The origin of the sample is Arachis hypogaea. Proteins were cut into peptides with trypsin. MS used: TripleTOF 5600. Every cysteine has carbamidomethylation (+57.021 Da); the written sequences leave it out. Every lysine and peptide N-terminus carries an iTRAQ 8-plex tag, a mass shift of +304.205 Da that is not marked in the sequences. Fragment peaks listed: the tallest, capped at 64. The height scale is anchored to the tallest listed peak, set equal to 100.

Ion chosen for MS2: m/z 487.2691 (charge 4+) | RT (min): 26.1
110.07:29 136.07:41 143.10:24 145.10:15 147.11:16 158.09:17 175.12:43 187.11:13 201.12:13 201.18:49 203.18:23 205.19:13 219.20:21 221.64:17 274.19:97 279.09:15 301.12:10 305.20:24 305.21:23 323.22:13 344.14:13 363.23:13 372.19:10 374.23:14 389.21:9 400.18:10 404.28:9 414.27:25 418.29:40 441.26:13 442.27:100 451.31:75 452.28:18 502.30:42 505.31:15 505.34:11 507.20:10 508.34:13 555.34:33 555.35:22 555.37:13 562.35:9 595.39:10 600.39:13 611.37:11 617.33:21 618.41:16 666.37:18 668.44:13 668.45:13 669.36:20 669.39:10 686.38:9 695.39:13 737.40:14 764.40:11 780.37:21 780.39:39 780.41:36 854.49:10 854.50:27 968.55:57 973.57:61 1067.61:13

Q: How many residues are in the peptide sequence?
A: A total of 14 residues.

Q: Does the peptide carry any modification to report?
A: No, there is none to report.

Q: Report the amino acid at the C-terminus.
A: Residue: arginine (R).

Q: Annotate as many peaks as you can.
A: 175.12 y1 +R, 274.19 y2 +V, 389.21 y3 +D, 502.30 y4 +I, 617.33 y5 +D, 780.39 y6 +Y, 442.27 b1 +H, 221.64 b1(2+), 555.35 b2 +L, 668.44 b3 +I, 363.23 b4(2+) +G, 854.50 b5 +E, 968.55 b6 +N, 1067.61 b7 +V, 158.09 y1-NH3, 372.19 y3-NH3, 414.27 a1, 279.09 int. YD, 344.14 int. DID, 400.18 int. GENV, 507.20 int. YDID, 110.07 imm H, 136.07 imm Y

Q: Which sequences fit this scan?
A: HLIGENVVYDIDVR (prob. 99%)

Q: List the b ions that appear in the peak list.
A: b1, b2, b3, b4, b5, b6 and b7.

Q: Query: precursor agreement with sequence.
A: Theory gives m/z 487.2717; the error is then -5.3 ppm.